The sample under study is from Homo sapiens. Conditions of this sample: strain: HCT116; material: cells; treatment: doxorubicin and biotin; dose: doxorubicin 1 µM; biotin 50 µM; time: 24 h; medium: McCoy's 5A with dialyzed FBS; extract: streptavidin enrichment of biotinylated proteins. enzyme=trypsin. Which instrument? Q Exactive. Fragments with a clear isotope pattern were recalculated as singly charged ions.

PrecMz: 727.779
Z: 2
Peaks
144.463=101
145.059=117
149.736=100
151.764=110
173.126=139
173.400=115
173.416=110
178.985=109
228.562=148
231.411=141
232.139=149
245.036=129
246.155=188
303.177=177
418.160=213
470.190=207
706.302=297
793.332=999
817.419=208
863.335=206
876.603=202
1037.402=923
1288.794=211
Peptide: SGSGEDESSEDEAR [90%]
Molecular formula: C53H83N17O31 | Monoisotopic mass: 1453.5441 Da | Share of listed intensity explained: 52% | Taxon: Homo sapiens | Measured neutral mass: 1453.543 Da | Residues whose order the peaks leave open: S1-G2, S3-E5, D6-E7, S9-E12, A13-R14
Explained peaks: b2 at 145.06 | y2 at 246.16 | b5 at 418.16 | y6 at 706.30 | y7 at 793.33 | y9 at 1037.40